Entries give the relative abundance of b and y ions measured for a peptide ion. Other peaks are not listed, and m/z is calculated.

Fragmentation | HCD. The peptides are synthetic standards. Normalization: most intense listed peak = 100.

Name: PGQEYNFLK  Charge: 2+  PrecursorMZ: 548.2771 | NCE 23
998.494   100.0 y8
147.113   68.2 y1
283.140   63.1 b3
813.414   58.5 y6
684.372   58.2 y5
412.183   43.1 b4
941.473   42.6 y7
155.081   42.2 b2
471.240   40.8 y7²⁺
260.197   29.6 y2
521.308   25.6 y4
836.357   22.5 b7
949.441   21.9 b8
407.265   15.4 y3
689.289   12.1 b6
575.246   11.0 b5

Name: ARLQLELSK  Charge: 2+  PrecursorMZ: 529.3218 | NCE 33
711.415   100.0 b6
234.145   62.6 y2
824.499   39.1 b7
147.113   34.9 y1
582.372   22.7 b5
911.531   21.0 b8
347.229   18.6 y3
469.288   17.0 b4
356.211   8.3 b6²⁺
235.148   6.3 b4²⁺
476.271   5.3 y4
228.146   4.9 b2
830.498   4.6 y7
589.356   3.6 y5
291.690   3.2 b5²⁺
456.269   2.9 b8²⁺
341.230   2.5 b3
717.414   2.0 y6
412.753   1.7 b7²⁺
493.803   0.6 y8²⁺
415.753   0.4 y7²⁺

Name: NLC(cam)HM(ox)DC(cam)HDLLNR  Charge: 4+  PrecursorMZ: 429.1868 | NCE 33
402.246   100.0 y3
630.357   90.8 y5
289.162   79.6 y2
515.330   77.8 y4
464.227   51.5 y7²⁺
175.119   47.9 y1
384.212   29.5 y6²⁺
496.204   20.8 y11³⁺
595.258   18.5 y9²⁺
521.740   15.7 y8²⁺
442.861   15.1 y10³⁺
767.416   11.5 y6
228.134   8.6 b2
663.788   8.0 y10²⁺
1042.474   4.4 y8
927.447   3.8 y7
475.862   2.9 b11³⁺
201.627   2.1 y3²⁺
394.147   1.9 b6²⁺
362.130   1.8 b8³⁺

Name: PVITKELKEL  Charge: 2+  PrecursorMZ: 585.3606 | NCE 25
519.813   100.0 b9²⁺
197.128   89.2 b2
973.593   47.2 y8
310.213   26.5 b3
860.509   24.6 y7
487.300   23.4 y8²⁺
455.292   21.8 b8²⁺
261.145   15.9 y2
536.834   15.5 y9²⁺
909.577   14.4 b8
389.239   14.1 y3
781.482   12.8 b7
502.324   9.7 y4
668.398   9.4 b6
411.260   9.1 b4
631.366   8.2 y5
759.461   7.8 y6
539.355   7.3 b5
1072.661   4.7 y9
132.102   3.1 y1
430.758   1.2 y7²⁺
1038.619   0.9 b9
380.234   0.6 y6²⁺

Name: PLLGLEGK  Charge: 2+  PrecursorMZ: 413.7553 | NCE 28
616.366   100.0 y6
211.144   65.0 b2
503.282   38.8 y5
729.451   36.7 y7
204.134   28.0 y2
333.177   10.0 y3
324.228   8.6 b3
446.261   4.8 y4
147.113   4.2 y1
381.250   4.2 b4
623.376   3.7 b6
494.334   2.6 b5
365.229   0.7 y7²⁺
308.687   0.5 y6²⁺
680.398   0.5 b7